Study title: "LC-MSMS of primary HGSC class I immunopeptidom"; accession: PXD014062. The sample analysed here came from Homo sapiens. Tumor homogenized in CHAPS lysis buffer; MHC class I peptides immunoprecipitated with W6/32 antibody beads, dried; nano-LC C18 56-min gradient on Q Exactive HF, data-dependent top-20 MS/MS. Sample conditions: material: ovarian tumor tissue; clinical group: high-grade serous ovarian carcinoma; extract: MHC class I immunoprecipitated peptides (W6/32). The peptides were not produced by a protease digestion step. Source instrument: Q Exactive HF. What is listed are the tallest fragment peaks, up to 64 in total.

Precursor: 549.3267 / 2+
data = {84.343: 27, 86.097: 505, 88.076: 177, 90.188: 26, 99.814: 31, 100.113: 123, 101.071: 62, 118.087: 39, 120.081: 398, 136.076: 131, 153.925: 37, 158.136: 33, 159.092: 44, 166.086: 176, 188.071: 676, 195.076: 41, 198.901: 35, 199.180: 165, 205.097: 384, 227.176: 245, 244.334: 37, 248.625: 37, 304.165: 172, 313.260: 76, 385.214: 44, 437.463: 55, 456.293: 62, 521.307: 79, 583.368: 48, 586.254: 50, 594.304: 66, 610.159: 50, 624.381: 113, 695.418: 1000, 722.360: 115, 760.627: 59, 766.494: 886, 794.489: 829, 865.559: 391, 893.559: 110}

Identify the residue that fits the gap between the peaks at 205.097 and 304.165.
The peaks are 99.068 apart, matching valine (V) with residue mass 99.068.

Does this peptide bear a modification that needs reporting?
Nope.

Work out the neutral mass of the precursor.
1096.639 Da, obtained as 2 × (m/z − 1.00728).

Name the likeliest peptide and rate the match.
RSLVPAAVVW
Reliability: 99%

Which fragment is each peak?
{"86.097": "imm(L/I)", "159.092": "imm(W)", "205.097": "y1", "304.165": "y2", "456.293": "b4", "624.381": "b6", "695.418": "b7", "766.494": "a8", "794.489": "b8", "865.559": "a9", "893.559": "b9"}

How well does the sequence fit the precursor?
From the calculated m/z, 549.3269, an error of -0.4 ppm follows.

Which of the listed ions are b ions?
b4, b6, b7, b8 and b9.

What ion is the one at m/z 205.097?
The annotation at m/z 205.097 is y1, which stands for the last residue (W), charge 1+.

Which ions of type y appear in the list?
y1 and y2.